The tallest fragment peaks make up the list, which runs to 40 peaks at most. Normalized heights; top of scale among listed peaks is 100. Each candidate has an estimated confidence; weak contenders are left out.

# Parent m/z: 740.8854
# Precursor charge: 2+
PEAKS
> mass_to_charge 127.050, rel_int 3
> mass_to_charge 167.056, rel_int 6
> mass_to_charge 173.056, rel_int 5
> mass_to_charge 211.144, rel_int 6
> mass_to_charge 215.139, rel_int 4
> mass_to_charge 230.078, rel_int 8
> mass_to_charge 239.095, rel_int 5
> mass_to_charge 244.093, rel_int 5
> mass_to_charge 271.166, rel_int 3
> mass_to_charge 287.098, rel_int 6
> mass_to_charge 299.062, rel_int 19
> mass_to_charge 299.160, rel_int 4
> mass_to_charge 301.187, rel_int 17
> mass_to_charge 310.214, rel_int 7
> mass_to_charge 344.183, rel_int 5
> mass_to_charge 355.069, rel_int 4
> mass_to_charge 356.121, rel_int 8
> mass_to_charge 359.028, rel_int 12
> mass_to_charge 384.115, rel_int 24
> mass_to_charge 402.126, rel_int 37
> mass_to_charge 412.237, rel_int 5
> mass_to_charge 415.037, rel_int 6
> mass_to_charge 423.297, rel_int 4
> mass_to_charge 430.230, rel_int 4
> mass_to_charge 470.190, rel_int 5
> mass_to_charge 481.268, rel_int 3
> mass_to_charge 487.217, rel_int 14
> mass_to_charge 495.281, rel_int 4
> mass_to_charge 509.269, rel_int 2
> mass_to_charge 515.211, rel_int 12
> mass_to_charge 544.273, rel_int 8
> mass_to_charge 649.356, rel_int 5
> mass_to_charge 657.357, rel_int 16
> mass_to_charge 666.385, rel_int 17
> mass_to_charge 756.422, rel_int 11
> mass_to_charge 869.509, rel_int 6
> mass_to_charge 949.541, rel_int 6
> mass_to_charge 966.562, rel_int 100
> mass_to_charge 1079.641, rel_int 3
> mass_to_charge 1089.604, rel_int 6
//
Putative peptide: N[+0.9840]GGGDIPLVLNEPGK
Certainty: near certain, 98%
Calculated mass: 1479.7569 Da
Backbone bonds with an ion: 11 of 14
Neutral mass: 1479.756 Da
Stretches of unproven order: N1-G2, P13-K15
Peak identities:
y3: 301.187
y4: 430.230
y5: 544.273
y6: 657.357
y7: 756.422
y8: 869.509
y9: 966.562
y10: 1079.641
b2: 173.056
b3: 230.078
b4: 287.098
b5: 402.126
b6: 515.211
y9-17: 949.541
b5-18: 384.115
a6: 487.217
int. IP: 211.144
int. NE: 244.093
int. PLV: 310.214
int. IPLV: 423.297
int. PLVLNE: 666.385

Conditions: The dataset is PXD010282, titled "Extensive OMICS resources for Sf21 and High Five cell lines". Species listed for the study: Spodoptera frugiperda and Trichoplusia ni. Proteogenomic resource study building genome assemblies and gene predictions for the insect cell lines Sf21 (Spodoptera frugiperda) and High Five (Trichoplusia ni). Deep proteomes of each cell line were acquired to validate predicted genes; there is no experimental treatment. Conditions of this sample: strain: High Five; material: cells; extract: tryptic peptides, high pH reversed-phase prefractionated; method: MaxQuant Andromeda peak list, HCD FTMS. enzyme=trypsin. Fragments with a clear isotope pattern were recalculated as singly charged ions.